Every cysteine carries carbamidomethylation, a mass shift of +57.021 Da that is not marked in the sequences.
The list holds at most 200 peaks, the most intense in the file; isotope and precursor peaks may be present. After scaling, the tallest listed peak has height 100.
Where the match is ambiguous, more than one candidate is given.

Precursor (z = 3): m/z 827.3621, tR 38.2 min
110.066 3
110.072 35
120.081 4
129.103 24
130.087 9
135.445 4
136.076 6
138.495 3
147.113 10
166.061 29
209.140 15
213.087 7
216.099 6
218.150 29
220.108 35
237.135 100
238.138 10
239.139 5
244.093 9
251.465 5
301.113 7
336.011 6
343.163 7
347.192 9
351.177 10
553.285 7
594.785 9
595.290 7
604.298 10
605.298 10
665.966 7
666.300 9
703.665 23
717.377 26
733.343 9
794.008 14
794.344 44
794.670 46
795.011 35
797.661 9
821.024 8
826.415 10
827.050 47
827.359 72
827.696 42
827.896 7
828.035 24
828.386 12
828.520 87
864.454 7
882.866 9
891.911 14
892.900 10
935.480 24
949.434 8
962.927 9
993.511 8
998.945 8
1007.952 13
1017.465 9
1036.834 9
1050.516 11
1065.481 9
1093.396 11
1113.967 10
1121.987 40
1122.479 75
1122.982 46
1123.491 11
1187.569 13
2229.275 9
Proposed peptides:
1. VHNDAQ[+0.9840]SFDYDHDAFLGAEEAK (prob. 90%)
2. VHNDAQSFDYDHDAFLGAEEAK isolated at M+1 (prob. 5%)
The 1 Da shift has two readings: isotope or deamidation.
Precursor error: +3.2 ppm
Bond coverage: 13 of 21
From protein: Calumenin (CALU, O43852)
Protein positions: 38-59
Protein's organism: Homo sapiens
Fragment ions under the best match: b2-H2O 2+ (110.07) | imm. H (110.07) | imm. F (120.08) | y1-H2O (129.10) | y1-NH3 (130.09) | imm. Y (136.08) | y1 (147.11) | a2 (209.14) | y2 (218.15) | b2 (237.14) | b2 iso1 (238.14) | internal NDA (301.11) | y3 (347.19) | b3 (351.18) | y6 (604.30) | y7 (717.38) | y13 2+ (733.34) | parent 3+ (827.36) | parent 3+ iso1 (827.70) | parent 3+ iso2 (828.04) | y8 (864.45) | y9 (935.48) | y18-H2O 2+ (998.95) | y18 2+ (1007.95) | y10 (1050.52) | y20-NH3 2+ (1113.97) | y20 2+ (1122.48) | y20 2+ iso1 (1122.98) | y20 2+ iso2 (1123.49) | y11 (1187.57)

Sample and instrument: In terms of species, the sample is from Homo sapiens. The enzyme used for digestion was trypsin. MS2 fragmentation method: HCD.